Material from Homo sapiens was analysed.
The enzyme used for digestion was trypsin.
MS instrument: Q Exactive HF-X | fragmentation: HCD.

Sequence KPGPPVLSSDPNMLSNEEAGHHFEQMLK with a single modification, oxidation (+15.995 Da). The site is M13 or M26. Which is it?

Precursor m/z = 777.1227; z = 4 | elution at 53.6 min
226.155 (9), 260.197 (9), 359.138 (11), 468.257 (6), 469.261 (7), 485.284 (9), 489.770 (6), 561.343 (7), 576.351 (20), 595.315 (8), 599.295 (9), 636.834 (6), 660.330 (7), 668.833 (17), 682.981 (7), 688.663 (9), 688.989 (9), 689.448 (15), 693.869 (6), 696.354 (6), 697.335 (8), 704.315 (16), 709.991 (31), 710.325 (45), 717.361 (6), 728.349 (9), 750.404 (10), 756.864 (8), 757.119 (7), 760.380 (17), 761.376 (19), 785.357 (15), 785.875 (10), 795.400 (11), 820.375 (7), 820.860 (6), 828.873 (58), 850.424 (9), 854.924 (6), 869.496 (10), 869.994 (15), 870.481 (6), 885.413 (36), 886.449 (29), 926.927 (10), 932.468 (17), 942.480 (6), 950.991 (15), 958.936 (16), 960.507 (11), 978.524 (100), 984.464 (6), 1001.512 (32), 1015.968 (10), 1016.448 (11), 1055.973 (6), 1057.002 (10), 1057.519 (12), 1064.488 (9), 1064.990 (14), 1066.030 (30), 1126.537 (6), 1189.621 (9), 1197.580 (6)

The evidence from b_13^2 at 668.833, y_14^2 at 828.873 and y_15^2 at 885.413 fits M13 and not M26. M13 bears the modification, and the peptide is KPGPPVLSSDPNM[+15.9949]LSNEEAGHHFEQMLK.

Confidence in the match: very high, 99%
Peak identities: {"260.197": "y_2", "795.400": "y_6", "932.468": "y_7", "1126.537": "y_9", "1197.580": "y_10", "599.295": "y_10^2", "728.349": "y_12^2", "785.357": "y_13^2", "828.873": "y_14^2", "885.413": "y_15^2", "958.936": "y_16^2", "1015.968": "y_17^2", "1064.488": "y_18^2", "709.991": "y_18^3", "226.155": "b_2", "576.351": "b_6", "978.524": "b_10", "489.770": "b_10^2", "1189.621": "b_12", "595.315": "b_12^2", "668.833": "b_13^2", "820.375": "y_14-NH3^2", "1055.973": "y_18-NH3^2", "960.507": "b_10-H2O", "660.330": "b_13-NH3^2", "760.380": "b_15-NH3^2", "359.138": "int(PNM[+15.9949])", "561.343": "int(PGPPVL)", "710.325": "y_18^3 isotope", "1064.990": "y_18^2 isotope"}